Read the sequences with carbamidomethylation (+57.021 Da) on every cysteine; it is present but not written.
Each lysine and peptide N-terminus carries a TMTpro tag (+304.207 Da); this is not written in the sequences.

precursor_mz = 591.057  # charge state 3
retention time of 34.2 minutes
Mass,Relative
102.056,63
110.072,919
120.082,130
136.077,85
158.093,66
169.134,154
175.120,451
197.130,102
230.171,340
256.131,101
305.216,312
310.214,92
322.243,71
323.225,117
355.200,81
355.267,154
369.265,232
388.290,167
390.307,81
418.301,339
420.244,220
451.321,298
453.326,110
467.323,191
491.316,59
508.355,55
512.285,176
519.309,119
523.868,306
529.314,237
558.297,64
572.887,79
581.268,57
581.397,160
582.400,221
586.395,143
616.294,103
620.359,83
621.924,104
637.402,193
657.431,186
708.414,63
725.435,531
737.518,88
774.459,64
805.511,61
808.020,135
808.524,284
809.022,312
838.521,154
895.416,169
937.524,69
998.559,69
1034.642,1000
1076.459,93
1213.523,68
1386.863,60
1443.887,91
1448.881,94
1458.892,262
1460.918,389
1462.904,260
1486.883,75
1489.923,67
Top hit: KPVLPVPSAVR
Posterior probability: 0.99
Other contenders: none close
Elemental formula: C70[13C]14H145N17[15N]4O19; Matched intensity: 36%; Backbone bonds with an ion: 5 of 10; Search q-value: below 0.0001; Organism: Mus musculus; Precursor neutral mass: 1770.149 Da
Matched peaks:
y10: 1034.642
y7: 725.435
y1: 175.120
intact tag: 305.216
b4^2: 523.868
y5: 529.314
b1^2: 369.265
b3^2: 467.323
y5-NH3: 512.285
y8: 838.521
b6^2: 621.924
internal-PSA: 256.131
internal-PVL: 310.214
b1: 737.518
internal-VPSA: 355.200
y1-NH3: 158.093
y7-NH3: 708.414

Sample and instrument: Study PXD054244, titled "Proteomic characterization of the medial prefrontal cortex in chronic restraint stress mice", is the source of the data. The sample was obtained from Mus musculus. Conditions of this sample: material: medial prefrontal cortex. The protease here was trypsin. Acquired on Orbitrap Fusion Lumos.